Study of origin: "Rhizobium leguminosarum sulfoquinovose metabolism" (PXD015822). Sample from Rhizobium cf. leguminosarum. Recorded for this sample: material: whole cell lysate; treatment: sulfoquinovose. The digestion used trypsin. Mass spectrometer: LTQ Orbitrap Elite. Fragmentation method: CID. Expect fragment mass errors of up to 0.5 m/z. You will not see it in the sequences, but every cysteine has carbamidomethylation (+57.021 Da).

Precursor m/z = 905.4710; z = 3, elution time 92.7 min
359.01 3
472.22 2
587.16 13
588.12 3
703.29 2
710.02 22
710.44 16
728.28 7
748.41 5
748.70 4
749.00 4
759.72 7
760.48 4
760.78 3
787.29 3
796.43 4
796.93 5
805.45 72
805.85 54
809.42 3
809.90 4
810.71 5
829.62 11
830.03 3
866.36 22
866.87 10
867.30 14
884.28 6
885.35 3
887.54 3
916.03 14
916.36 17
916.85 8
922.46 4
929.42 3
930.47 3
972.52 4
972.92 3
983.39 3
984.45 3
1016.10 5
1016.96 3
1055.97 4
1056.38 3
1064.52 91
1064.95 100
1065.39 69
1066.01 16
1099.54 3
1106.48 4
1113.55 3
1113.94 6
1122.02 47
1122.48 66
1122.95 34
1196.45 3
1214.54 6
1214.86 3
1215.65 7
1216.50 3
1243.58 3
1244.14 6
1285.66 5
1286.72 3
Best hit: DLGWDPSIVNVNGGAIAIGHPIGASGAR
Est. probability: 99%
Chemical formula: C119H188N36O37
Monoisotopic mass: 2713.3936 Da
Precursor error: -0.9 ppm
Intensity explained: 33%
Cleavages seen: 12 of 27
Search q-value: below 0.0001
Stretches of unproven order: D1-L2, G3-W4, N12-I16, A17-I18, G19-H20, P21-R28
Peak assignments: b4 472.22 | b5 587.16 | b5 13C 588.12 | y23(3+) 710.02 | y8 728.28 | y18(2+) 809.42 | y26(3+) 829.62 | y19(2+) 866.87 | b8 884.28 | b8 13C 885.35 | y20(2+) 916.03 | y10 922.46 | y21(2+) 972.52 | b9 983.39 | y22(2+) 1016.10 | y23(2+) 1064.95 | y12 1106.48 | y24(2+) 1122.48 | b11 1196.45 | y26(2+) 1243.58